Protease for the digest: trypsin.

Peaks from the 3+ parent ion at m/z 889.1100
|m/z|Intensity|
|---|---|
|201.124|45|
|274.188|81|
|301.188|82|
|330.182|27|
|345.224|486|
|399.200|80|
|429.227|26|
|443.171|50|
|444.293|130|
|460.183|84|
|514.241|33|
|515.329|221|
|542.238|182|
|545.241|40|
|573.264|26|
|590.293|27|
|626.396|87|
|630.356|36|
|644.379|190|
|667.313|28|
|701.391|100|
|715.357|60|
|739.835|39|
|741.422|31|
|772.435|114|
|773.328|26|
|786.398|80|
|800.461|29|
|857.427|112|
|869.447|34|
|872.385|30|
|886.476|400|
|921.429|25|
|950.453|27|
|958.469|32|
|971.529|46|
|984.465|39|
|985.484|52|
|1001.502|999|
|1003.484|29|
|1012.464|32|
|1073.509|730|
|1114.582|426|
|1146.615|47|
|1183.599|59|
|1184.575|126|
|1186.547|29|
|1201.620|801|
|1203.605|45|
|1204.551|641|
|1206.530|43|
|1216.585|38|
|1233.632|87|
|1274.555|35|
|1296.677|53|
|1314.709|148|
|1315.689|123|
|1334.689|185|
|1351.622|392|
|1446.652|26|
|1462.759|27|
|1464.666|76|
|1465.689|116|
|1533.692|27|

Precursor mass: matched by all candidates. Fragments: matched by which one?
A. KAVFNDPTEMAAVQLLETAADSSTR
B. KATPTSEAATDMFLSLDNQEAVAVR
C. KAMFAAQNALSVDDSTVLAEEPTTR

Answer: B

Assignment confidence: 99%
Assignments:
274.188: y2
345.224: y3
444.293: y4
515.329: y5
644.379: y6
772.435: y7
886.476: y8
1001.502: y9
1114.582: y10
1201.620: y11
1314.709: y12
301.188: b3
715.357: b7
786.398: b8
857.427: b9
429.227: b9^2
958.469: b10
1073.509: b11
1204.551: b12
1351.622: b13
869.447: y8-NH3
984.465: y9-NH3
1183.599: y11-H2O
1184.575: y11-NH3
1296.677: y12-H2O
1186.547: b12-H2O
667.313: b13-H2O^2
201.124: internal LS